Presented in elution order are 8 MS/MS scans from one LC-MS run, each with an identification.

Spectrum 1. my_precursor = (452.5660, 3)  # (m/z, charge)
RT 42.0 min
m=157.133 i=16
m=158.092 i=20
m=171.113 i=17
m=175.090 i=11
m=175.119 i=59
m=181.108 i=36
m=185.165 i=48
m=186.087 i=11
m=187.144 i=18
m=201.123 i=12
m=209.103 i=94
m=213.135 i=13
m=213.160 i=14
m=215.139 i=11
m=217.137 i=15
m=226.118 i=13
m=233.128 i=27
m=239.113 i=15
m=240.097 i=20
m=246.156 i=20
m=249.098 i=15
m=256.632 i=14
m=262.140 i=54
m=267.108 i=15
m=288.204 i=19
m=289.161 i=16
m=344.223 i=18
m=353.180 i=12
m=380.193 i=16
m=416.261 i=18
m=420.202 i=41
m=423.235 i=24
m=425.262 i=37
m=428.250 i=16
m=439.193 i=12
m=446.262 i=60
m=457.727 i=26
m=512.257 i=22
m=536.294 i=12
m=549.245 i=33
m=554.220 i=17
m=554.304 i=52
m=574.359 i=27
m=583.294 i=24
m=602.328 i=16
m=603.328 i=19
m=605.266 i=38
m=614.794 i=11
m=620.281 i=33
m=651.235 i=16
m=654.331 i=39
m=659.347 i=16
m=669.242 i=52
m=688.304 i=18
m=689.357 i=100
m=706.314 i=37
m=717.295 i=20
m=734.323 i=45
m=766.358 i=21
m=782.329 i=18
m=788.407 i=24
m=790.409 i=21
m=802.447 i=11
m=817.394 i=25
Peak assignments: [(209.10, "b2"), (446.26, "y4"), (262.14, "y2"), (669.24, "b6"), (181.11, "a2"), (574.36, "y5"), (344.22, "y6^2"), (782.33, "b7"), (554.22, "b5"), (651.24, "b6-H2O"), (428.25, "y4-H2O"), (439.19, "b4")]
First choice: HATEDDLKAIDK (confidence 0.99)
Monoisotopic mass: 1354.6729 Da
Species: Ruegeria pomeroyi
Probable co-eluting peptide: QQLAPYAAHEAR (3+), giving y1 175.12, y2 246.16, y4 512.26, y5 583.29, y6 654.33, y7 817.39

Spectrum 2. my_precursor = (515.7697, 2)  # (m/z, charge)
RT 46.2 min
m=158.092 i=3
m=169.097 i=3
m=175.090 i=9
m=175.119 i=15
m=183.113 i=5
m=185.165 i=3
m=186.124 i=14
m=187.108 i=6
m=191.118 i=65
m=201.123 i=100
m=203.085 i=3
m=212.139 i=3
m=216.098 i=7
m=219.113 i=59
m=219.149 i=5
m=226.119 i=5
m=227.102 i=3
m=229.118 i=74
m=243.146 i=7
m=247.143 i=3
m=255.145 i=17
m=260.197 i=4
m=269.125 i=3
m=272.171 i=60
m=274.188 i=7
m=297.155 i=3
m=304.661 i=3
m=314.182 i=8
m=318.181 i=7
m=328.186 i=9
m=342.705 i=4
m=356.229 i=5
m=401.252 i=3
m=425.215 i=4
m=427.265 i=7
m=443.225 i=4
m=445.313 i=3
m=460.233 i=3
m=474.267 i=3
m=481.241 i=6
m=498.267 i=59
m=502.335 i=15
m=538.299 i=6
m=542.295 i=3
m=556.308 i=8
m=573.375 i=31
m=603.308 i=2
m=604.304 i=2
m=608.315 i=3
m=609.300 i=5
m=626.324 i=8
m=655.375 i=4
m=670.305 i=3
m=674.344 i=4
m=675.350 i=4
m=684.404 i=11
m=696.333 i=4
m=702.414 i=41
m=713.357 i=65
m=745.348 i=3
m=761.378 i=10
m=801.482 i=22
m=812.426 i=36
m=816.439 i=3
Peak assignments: [(191.12, "a2"), (713.36, "y6"), (272.17, "y2"), (498.27, "y4"), (219.11, "b2"), (812.43, "y7"), (255.15, "y2-NH3"), (175.12, "y1"), (626.32, "y5"), (318.18, "b3"), (216.10, "internal-SQ"), (187.11, "internal-VS"), (481.24, "y4-NH3"), (219.15, "internal-FV-CO"), (609.30, "y5-NH3"), (226.12, "internal-QP"), (696.33, "y6-NH3"), (304.66, "y5-H2O^2"), (158.09, "y1-NH3"), (227.10, "internal-PE"), (169.10, "internal-VS-H2O"), (608.32, "y5-H2O"), (247.14, "internal-FV")]
First choice: AFVSQPEPR (confidence 0.99)
Monoisotopic mass: 1029.5243 Da
Species: Ruegeria pomeroyi
Probable co-eluting peptide: DLVEAGGKIK (2+), giving b2 229.12, y2 260.20, b3 328.19, y4 445.31, y5 502.34, y6 573.38, y7 702.41, y8 801.48

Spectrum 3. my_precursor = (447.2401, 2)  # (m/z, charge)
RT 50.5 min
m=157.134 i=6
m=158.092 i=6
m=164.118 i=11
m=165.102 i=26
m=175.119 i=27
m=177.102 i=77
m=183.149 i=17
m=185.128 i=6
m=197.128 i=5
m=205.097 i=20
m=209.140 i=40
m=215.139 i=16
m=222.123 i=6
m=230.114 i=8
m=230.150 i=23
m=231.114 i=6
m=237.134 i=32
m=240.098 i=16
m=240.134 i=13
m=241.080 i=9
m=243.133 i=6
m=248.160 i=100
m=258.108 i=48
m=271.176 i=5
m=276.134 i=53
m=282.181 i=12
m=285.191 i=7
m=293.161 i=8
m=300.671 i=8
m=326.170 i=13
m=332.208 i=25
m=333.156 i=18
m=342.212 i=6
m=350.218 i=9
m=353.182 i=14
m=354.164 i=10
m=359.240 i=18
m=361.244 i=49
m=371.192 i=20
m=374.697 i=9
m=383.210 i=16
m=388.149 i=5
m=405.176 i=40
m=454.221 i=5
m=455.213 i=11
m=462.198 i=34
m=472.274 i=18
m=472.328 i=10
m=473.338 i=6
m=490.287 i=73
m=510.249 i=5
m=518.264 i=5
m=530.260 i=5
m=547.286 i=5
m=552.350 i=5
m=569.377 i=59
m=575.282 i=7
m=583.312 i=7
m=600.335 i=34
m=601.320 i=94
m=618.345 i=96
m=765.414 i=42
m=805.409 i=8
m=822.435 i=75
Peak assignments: [(248.16, "y2"), (618.35, "y5"), (601.32, "y5-NH3"), (177.10, "internal-GF-CO"), (822.44, "y7"), (490.29, "y4"), (276.13, "b3"), (361.24, "y3"), (258.11, "internal-QE"), (765.41, "y6"), (405.18, "internal-FQE"), (462.20, "internal-GFQE"), (600.34, "y5-H2O"), (237.13, "y4-NH3^2"), (230.15, "y2-H2O"), (205.10, "internal-GF"), (371.19, "internal-QEI"), (333.16, "internal-GFQ"), (472.27, "y4-H2O"), (383.21, "y6^2"), (215.14, "internal-IT"), (240.10, "internal-QE-H2O"), (353.18, "internal-QEI-H2O"), (374.70, "y6-NH3^2"), (230.11, "internal-QE-CO"), (300.67, "y5-H2O^2"), (805.41, "y7-NH3"), (243.13, "internal-EI"), (518.26, "internal-FQEI"), (197.13, "internal-IT-H2O")]
First choice: AGFQEITK (confidence 0.99)
Monoisotopic mass: 892.4654 Da
Species: Ruegeria pomeroyi
Probable co-eluting peptide: HVLC[+57.0215]EKPIALR (3+), giving y1 175.12, b3 350.22, y3 359.24, b4 510.25, y5 569.38

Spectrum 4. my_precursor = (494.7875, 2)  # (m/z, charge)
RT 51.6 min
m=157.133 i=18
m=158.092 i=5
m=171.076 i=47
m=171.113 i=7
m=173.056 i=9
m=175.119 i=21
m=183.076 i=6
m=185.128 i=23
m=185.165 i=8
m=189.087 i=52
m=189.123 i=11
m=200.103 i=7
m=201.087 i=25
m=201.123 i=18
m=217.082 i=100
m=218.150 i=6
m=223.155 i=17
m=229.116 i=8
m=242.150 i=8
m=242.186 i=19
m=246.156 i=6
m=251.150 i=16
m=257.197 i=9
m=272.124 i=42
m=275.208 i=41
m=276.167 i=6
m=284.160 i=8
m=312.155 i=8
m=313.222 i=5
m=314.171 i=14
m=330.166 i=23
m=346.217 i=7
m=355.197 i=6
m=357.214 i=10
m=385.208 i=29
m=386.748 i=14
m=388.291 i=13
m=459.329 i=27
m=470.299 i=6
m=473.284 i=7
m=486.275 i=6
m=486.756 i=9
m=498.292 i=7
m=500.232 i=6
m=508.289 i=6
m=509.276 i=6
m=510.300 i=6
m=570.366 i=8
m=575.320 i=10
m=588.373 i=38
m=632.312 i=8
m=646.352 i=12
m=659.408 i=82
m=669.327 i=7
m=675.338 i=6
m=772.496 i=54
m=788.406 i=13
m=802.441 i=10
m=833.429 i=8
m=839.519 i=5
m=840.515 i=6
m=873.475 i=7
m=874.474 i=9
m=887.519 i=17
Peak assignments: [(217.08, "b2"), (659.41, "y6"), (772.50, "y7"), (189.09, "a2"), (272.12, "internal-AEA"), (275.21, "y2"), (588.37, "y5"), (385.21, "internal-LAEA"), (459.33, "y4"), (201.09, "internal-AE"), (330.17, "b3"), (185.13, "internal-LA"), (242.19, "internal-LK"), (157.13, "internal-LA-CO"), (201.12, "internal-DL-CO"), (887.52, "y8"), (386.75, "y7^2"), (314.17, "internal-LAE"), (388.29, "y3"), (257.20, "y2-H2O"), (312.16, "b3-H2O"), (570.37, "y5-H2O"), (229.12, "internal-DL"), (183.08, "internal-AE-H2O"), (486.28, "precursor-NH3^2"), (313.22, "internal-ALK")]
First choice: TDLAEALKK (confidence 0.99)
Monoisotopic mass: 987.5601 Da
Species: Ruegeria pomeroyi

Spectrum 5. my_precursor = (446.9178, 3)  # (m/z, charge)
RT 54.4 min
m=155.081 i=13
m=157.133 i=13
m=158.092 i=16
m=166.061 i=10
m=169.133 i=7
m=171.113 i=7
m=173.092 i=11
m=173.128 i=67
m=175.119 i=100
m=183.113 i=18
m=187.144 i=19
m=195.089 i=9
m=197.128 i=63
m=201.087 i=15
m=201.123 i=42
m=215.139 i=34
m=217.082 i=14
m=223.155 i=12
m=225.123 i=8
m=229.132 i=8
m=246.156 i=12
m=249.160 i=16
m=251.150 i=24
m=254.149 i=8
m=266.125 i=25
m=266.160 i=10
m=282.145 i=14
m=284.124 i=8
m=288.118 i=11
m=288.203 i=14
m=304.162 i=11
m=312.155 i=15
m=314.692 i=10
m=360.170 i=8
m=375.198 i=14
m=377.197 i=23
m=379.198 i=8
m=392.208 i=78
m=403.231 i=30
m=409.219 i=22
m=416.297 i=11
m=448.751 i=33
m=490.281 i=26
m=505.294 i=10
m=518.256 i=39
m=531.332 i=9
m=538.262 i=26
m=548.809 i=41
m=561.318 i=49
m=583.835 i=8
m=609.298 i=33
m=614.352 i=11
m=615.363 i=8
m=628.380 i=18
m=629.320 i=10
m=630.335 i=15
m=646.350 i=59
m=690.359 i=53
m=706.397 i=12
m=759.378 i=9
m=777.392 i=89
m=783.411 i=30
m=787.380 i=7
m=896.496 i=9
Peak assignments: [(175.12, "y1"), (392.21, "y6^2"), (646.35, "y5"), (548.81, "y9^2"), (518.26, "y4"), (215.14, "a2"), (448.75, "y7^2"), (783.41, "y6"), (403.23, "y3"), (158.09, "y1-NH3"), (312.16, "b3-H2O"), (304.16, "y2"), (505.29, "y8^2"), (629.32, "y5-NH3"), (896.50, "y7"), (225.12, "b2-H2O")]
First choice: ELSLLHKDVER (confidence 0.99)
Monoisotopic mass: 1337.7303 Da
Species: Ruegeria pomeroyi

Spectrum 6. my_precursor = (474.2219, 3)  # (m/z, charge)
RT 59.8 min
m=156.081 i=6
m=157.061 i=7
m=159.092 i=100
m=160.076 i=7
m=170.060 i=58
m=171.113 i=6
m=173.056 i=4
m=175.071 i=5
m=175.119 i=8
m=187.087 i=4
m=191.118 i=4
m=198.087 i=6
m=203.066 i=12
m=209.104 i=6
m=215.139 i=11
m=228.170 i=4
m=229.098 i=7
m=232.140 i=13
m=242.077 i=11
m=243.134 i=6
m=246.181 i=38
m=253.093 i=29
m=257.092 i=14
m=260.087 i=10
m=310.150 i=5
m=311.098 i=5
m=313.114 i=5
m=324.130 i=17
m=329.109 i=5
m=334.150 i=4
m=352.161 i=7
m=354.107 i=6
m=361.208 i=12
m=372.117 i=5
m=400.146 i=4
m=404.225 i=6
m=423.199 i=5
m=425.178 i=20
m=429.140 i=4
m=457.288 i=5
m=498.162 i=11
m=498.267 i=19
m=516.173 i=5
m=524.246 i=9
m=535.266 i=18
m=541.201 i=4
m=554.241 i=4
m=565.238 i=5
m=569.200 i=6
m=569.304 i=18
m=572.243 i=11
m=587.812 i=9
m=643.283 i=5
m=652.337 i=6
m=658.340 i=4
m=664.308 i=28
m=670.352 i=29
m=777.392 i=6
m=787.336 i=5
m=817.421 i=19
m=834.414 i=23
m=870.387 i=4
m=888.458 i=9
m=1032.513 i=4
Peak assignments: [(159.09, "imm W"), (246.18, "y2"), (670.35, "y6"), (425.18, "internal-TAHD"), (817.42, "y7"), (498.27, "y4"), (569.30, "y5"), (324.13, "internal-AHD"), (361.21, "y3"), (242.08, "internal-SDG-H2O"), (260.09, "internal-SDG"), (888.46, "y8"), (352.16, "internal-HDV"), (652.34, "y6-H2O"), (423.20, "internal-AHDV"), (310.15, "internal-TAH"), (228.17, "y2-H2O"), (1032.51, "y10")]
First choice: WSDGSAFTAHDVK (confidence 0.99)
Monoisotopic mass: 1419.6419 Da
Species: Ruegeria pomeroyi
Probable co-eluting peptide: LGIEMTQR (2+), giving b2 171.11, y1 175.12, y3 404.23, y4 535.27, y5 664.31, y6 777.39, y7 834.41

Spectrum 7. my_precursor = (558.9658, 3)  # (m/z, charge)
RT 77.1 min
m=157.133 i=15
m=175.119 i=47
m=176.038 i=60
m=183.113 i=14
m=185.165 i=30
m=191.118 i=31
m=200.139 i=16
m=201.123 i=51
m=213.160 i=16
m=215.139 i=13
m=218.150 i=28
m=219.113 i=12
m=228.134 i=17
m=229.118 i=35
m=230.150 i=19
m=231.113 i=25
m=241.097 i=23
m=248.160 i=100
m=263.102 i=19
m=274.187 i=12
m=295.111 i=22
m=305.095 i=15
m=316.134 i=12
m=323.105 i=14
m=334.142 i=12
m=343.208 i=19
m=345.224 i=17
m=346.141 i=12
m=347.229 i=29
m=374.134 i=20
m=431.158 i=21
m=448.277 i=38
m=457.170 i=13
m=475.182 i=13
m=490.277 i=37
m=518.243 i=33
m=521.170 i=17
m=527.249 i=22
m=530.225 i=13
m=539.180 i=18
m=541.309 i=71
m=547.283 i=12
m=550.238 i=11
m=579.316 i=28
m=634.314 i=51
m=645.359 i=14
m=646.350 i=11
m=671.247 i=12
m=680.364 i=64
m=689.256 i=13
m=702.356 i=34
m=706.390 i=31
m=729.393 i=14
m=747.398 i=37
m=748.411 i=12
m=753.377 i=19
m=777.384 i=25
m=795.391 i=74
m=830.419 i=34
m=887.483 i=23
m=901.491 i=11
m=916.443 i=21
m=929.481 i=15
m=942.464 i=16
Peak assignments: [(201.12, "y2-NH3"), (191.12, "a2"), (218.15, "y2"), (887.48, "y8"), (200.14, "y2-H2O"), (219.11, "b2"), (646.35, "y6")]
First choice: FAQVARDQIEDAIAK (confidence 0.90)
Monoisotopic mass: 1673.8737 Da
Species: Ruegeria pomeroyi

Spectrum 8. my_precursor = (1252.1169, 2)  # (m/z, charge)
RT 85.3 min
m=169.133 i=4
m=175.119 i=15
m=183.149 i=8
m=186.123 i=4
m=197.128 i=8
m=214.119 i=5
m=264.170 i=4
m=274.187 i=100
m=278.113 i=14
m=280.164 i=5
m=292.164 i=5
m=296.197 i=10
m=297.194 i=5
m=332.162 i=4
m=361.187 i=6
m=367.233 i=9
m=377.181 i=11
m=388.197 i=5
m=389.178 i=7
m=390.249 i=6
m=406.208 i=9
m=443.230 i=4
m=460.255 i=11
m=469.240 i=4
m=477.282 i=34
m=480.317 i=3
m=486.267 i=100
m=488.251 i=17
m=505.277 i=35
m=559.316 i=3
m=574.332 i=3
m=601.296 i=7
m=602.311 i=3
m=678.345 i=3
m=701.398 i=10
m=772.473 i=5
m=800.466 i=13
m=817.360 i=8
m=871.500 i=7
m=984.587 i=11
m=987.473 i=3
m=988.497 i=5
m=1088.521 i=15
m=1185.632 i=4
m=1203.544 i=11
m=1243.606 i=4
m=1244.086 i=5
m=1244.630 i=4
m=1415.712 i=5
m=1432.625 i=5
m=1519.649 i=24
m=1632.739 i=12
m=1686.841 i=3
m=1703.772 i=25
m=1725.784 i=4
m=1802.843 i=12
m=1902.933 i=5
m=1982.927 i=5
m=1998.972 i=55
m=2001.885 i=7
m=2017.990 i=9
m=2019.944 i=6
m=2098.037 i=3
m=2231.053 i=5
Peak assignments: [(486.27, "y4"), (274.19, "y2"), (1998.97, "y19"), (505.28, "b4"), (477.28, "a4"), (1703.77, "y16"), (1519.65, "y14"), (488.25, "b4-NH3"), (1088.52, "y10"), (175.12, "y1"), (278.11, "internal-YN"), (800.47, "b7"), (1802.84, "y17"), (1632.74, "y15"), (984.59, "b9"), (1203.54, "y11"), (377.18, "internal-YNV"), (296.20, "internal-VPV"), (701.40, "b6"), (2017.99, "b19"), (406.21, "b3"), (367.23, "internal-PVVA"), (817.36, "y7"), (197.13, "internal-VP"), (871.50, "b8"), (389.18, "b3-NH3"), (601.30, "y5"), (1432.63, "y13"), (292.16, "b2"), (1902.93, "b18"), (214.12, "internal-NV"), (1415.71, "b13"), (388.20, "b3-H2O"), (772.47, "a7"), (169.13, "internal-VP-CO"), (469.24, "y4-NH3"), (264.17, "a2"), (1243.61, "precursor-NH3^2"), (186.12, "internal-NV-CO"), (480.32, "internal-PVVAI"), (2098.04, "y20"), (987.47, "y9")]
First choice: KYNVPVVAISNDDTGISEDPDVR (confidence 0.99)
Monoisotopic mass: 2502.2238 Da
Species: Ruegeria pomeroyi

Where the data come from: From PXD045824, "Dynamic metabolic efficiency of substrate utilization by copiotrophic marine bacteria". The study covers Alteromonas macleodii and Ruegeria pomeroyi DSS-3. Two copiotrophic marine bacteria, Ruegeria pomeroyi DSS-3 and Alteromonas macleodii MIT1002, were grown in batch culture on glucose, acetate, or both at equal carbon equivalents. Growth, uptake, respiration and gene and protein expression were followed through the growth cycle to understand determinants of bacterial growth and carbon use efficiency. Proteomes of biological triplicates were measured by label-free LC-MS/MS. Sample details: strain: DSS-3; material: cells; medium: glucose + acetate. Enzyme used for proteolysis: trypsin. Mass spectrometer: Orbitrap Fusion.